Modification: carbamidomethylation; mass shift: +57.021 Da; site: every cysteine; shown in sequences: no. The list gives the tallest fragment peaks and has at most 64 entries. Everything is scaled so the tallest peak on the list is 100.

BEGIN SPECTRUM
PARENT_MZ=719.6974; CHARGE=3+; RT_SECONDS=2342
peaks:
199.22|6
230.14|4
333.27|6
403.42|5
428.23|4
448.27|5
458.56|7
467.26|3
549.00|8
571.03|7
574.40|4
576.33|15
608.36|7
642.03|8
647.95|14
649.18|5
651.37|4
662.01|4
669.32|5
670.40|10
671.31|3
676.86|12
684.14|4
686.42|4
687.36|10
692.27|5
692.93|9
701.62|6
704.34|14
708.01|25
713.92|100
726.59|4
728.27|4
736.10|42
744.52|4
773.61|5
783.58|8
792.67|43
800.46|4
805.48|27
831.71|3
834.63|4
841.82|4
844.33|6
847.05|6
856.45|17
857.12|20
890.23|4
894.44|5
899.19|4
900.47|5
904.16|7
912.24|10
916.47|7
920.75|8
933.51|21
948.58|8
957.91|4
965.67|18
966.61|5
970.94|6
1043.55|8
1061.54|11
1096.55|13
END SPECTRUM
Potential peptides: {"ESTQKISSSLYQTKQDASR": "very high, 99%"}
PTMs: none
Formula: C89H149N27O35
Mass error: -0.3 ppm
Explained intensity: 64%
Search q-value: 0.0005
Source protein: Synaptopodin-2 isoform X1 (SYNPO2, A0A6J0SQE1)
Order taken from the database: E1-S2, S8-L10, A17-R19
Peak assignments:
713.92 → p-H2O 3+
792.67 → y14 2+
736.10 → y13 2+
805.48 → y7
933.51 → y8
856.45 → y15 2+
576.33 → y5
647.95 → y17 3+
704.34 → y6
1096.55 → y9
676.86 → b12 2+ or y18 3+
1061.54 → b10
687.36 → b6
670.40 → b6-NH3
783.58 → y14-H2O 2+
549.00 → y9 2+
920.75 → y16 2+
1043.55 → b10-H2O
916.47 → y8-NH3
333.27 → y3
970.94 → y17 2+
448.27 → y4
692.27 → y12 2+
686.42 → y6-H2O
428.23 → b4-H2O
574.40 → b5
671.31 → b6-NH3 M+1
467.26 → y8 2+

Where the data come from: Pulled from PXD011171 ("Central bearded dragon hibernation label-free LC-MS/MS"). In terms of species, the sample is from Pogona vitticeps. Enzymatic digestion was performed using trypsin. The mass spectrometer used for acquisition was Orbitrap Fusion Lumos. MS2 resolution: low (0.5 m/z tolerance).